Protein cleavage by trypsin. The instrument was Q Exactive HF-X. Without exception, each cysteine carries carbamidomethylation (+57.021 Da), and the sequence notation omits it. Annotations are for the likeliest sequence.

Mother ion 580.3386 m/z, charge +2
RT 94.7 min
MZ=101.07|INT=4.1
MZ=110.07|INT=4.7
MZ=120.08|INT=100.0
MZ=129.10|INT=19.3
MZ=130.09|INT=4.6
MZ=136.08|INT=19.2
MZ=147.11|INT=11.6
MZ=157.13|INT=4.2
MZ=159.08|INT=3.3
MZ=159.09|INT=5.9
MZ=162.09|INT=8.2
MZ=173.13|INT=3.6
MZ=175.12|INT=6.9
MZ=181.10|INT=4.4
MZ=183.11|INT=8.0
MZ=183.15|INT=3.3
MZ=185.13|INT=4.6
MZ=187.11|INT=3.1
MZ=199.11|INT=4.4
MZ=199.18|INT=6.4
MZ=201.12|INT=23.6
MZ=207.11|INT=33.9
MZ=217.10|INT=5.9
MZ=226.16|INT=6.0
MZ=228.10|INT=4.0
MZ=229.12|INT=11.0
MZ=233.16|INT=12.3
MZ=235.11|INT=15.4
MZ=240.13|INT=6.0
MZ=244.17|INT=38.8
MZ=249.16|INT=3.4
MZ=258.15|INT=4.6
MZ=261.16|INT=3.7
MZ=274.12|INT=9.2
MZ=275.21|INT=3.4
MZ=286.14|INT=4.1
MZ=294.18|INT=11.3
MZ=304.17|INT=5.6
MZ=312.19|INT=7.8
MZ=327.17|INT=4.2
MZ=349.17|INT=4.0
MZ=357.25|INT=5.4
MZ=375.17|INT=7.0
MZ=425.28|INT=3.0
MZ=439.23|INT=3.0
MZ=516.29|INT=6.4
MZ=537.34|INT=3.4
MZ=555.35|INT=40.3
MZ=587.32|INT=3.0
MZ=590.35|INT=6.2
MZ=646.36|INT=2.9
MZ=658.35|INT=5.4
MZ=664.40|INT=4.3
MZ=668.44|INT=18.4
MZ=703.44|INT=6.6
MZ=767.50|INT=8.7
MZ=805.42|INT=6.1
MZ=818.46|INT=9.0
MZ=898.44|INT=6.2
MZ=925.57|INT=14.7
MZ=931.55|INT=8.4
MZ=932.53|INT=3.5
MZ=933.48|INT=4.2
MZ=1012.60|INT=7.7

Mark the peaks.
imm(F) 120.08 | y1-H2O 129.10 | y1-NH3 130.09 | y1 147.11 | internal-GT 159.08 | internal-TV-CO 173.13 | internal-PT-H2O 181.10 | internal-TV-H2O 183.11 | internal-PT 199.11 | internal-TV 201.12 | a2 207.11 | b2-H2O 217.10 | y2-H2O 226.16 | b2 235.11 | internal-GTV-H2O 240.13 | y2 244.17 | internal-GTV 258.15 | b3-H2O 274.12 | internal-LPT-H2O 294.18 | internal-LPT 312.19 | y3 357.25 | b4-H2O 375.17 | internal-LPTL 425.28 | y5-H2O 537.34 | y5 555.35 | b6-H2O 587.32 | y6 668.44 | y7 767.50 | y9 925.57 | y10 1012.60

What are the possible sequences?
* FSGTVLPTLPK (confident)